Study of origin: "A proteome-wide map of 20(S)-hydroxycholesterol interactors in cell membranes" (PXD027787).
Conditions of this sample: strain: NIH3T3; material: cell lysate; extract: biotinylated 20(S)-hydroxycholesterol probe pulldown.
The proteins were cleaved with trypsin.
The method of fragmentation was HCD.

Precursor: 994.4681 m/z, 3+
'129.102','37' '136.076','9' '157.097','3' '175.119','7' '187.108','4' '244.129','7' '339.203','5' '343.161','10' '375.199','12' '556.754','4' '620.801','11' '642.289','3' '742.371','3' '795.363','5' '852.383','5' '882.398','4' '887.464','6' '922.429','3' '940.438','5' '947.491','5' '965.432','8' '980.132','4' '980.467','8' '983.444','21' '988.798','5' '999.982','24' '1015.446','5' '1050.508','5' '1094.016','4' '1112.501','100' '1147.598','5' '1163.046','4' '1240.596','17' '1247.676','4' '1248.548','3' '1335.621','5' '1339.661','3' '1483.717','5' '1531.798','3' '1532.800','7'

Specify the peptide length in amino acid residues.
27 residues.

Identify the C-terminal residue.
It is arginine (R).

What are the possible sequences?
(+43.01)-LSLEGDHSTPPSAYGSVKPYTNFDAER (very likely, 85%) / something unlisted (long shot, 15%)

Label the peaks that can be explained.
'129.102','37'[a1] '136.076','9'[immonium Y] '157.097','3'[b1] '175.119','7'[y1] '187.108','4'[internal SV] '244.129','7'[b2] '339.203','5'[b3-H2O] '343.161','10'[unassigned] '375.199','12'[y3] '556.754','4'[y9(2+)] '620.801','11'[y10(2+)] '642.289','3'[unassigned] '742.371','3'[unassigned] '795.363','5'[b7] '852.383','5'[y7] '882.398','4'[b8] '887.464','6'[unassigned] '922.429','3'[unassigned] '940.438','5'[unassigned] '947.491','5'[unassigned] '965.432','8'[b9-H2O] '980.132','4'[unassigned] '980.467','8'[unassigned] '983.444','21'[b9] '988.798','5'[parent-NH3(3+)] '999.982','24'[y18(2+)] '1015.446','5'[y8] '1050.508','5'[y19(2+)] '1094.016','4'[y20(2+)] '1112.501','100'[y9] '1147.598','5'[unassigned] '1163.046','4'[unassigned] '1240.596','17'[y10] '1247.676','4'[unassigned] '1248.548','3'[unassigned] '1335.621','5'[b13] '1339.661','3'[y11] '1483.717','5'[y13] '1531.798','3'[unassigned] '1532.800','7'[unassigned]